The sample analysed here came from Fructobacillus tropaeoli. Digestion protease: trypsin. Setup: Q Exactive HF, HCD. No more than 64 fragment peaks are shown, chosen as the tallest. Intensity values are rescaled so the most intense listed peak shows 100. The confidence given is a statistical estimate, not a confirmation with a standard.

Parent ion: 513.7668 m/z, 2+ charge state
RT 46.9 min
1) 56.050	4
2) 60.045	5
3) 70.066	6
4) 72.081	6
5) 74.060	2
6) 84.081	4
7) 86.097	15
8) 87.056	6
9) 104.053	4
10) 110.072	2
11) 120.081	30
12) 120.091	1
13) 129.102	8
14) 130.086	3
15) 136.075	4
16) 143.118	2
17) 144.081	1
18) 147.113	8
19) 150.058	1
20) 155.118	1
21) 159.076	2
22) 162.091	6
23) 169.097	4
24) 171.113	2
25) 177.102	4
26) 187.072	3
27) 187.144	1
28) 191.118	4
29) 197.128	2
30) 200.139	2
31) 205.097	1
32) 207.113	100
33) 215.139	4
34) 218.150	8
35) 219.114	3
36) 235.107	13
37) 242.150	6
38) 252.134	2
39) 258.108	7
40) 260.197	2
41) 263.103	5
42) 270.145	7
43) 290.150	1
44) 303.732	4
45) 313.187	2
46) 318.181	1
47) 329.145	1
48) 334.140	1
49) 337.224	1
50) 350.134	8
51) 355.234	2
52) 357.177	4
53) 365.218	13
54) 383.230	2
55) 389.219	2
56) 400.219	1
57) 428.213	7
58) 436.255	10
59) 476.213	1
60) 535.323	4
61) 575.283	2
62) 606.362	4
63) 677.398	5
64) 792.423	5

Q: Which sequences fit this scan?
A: SFDAAVAFAK 99%

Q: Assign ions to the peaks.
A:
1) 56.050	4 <?>
2) 60.045	5 <a1>
3) 70.066	6 <?>
4) 72.081	6 <immonium V>
5) 74.060	2 <?>
6) 84.081	4 <immonium K-17>
7) 86.097	15 <?>
8) 87.056	6 <?>
9) 104.053	4 <?>
10) 110.072	2 <?>
11) 120.081	30 <immonium F>
12) 120.091	1 <?>
13) 129.102	8 <y1-18>
14) 130.086	3 <y1-17>
15) 136.075	4 <?>
16) 143.118	2 <int. AV-28>
17) 144.081	1 <?>
18) 147.113	8 <y1>
19) 150.058	1 <?>
20) 155.118	1 <?>
21) 159.076	2 <int. DA-28>
22) 162.091	6 <?>
23) 169.097	4 <?>
24) 171.113	2 <int. AV>
25) 177.102	4 <?>
26) 187.072	3 <int. DA>
27) 187.144	1 <?>
28) 191.118	4 <int. AF-28>
29) 197.128	2 <?>
30) 200.139	2 <y2-18>
31) 205.097	1 <?>
32) 207.113	100 <a2>
33) 215.139	4 <?>
34) 218.150	8 <y2>
35) 219.114	3 <int. AF>
36) 235.107	13 <b2>
37) 242.150	6 <int. AAV>
38) 252.134	2 <?>
39) 258.108	7 <int. DAA>
40) 260.197	2 <?>
41) 263.103	5 <int. FD>
42) 270.145	7 <?>
43) 290.150	1 <int. AFA>
44) 303.732	4 <?>
45) 313.187	2 <int. AAVA>
46) 318.181	1 <int. VAF>
47) 329.145	1 <?>
48) 334.140	1 <int. FDA>
49) 337.224	1 <?>
50) 350.134	8 <b3>
51) 355.234	2 <?>
52) 357.177	4 <int. DAAV>
53) 365.218	13 <y3>
54) 383.230	2 <?>
55) 389.219	2 <int. AVAF>
56) 400.219	1 <?>
57) 428.213	7 <?>
58) 436.255	10 <y4>
59) 476.213	1 <?>
60) 535.323	4 <y5>
61) 575.283	2 <?>
62) 606.362	4 <y6>
63) 677.398	5 <y7>
64) 792.423	5 <y8>

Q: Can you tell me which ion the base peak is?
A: For m/z 207.113, the assignment is a2: the first 2 residues (SF), charge 1+, minus CO.

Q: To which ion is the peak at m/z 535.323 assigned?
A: m/z 535.323 is labelled y5, which refers to the last 5 residues (VAFAK), charge 1+.